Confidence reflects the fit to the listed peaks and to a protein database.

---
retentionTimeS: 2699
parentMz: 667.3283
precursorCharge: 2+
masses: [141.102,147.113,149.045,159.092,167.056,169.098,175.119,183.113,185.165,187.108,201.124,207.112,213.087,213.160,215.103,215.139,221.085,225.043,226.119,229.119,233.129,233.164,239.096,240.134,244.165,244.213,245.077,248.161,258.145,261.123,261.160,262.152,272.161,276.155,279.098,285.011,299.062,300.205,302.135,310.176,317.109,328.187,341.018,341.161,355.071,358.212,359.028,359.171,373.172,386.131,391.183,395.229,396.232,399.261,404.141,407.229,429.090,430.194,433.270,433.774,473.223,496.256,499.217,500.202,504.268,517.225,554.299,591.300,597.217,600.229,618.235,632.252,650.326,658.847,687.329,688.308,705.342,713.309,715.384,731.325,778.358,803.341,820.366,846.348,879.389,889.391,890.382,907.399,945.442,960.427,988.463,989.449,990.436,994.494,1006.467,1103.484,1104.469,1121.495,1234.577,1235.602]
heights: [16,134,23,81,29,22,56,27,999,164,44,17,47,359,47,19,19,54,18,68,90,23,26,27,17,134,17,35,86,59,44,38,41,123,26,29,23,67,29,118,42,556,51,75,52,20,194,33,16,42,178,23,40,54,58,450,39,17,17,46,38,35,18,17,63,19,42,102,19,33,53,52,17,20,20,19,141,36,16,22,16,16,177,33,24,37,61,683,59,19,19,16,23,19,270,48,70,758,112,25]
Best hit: VLDVSDNSIDEK
Reliability: almost certain, 99%
Other contenders: nothing close
PTMs: none | Calculated mass: 1332.6409 Da | Mass error: +0.9 ppm | Intensity explained: 67% | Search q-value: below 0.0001 | Protein's organism: Entamoeba histolytica | Observed mass: 1332.642 Da | Order not shown by the fragments: none
Assignments: a2 185.165, y10 1121.495, y8 907.399, b3 328.187, b2 213.160, y9 1006.467, y3 391.183, y7 820.366, int VS 187.108, y6 705.342, y1 147.113, y2 276.155, b3-H2O 310.176, y11 1234.577, y5 591.300, y2-H2O 258.145, y10-NH3 1104.469, int LD 229.119, y4 504.268, y8-NH3 890.382, int SDNS 404.141, y10-H2O 1103.484, int DV 215.103, int SI 201.124, int SDN 317.109, y8-H2O 889.391, int DVS 302.135, int SI-H2O 183.113, int VS-H2O 169.098, y6-H2O 687.329, y9-H2O 988.463, y6-NH3 688.308, int DNSI 430.194, int DE 245.077, y3-H2O 373.172, y7-NH3 803.341, y9-NH3 989.449

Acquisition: The sample comes from Entamoeba histolytica HM-1:IMSS. The sample: strain: HM-1:IMSS; material: trophozoites; genotype: HA-EhRacM overexpression; treatment: DSP crosslinking; medium: BIS medium; extract: anti-HA co-immunoprecipitation eluate. The peptides come from proteins digested with trypsin. The peptides were measured on Orbitrap Fusion Lumos.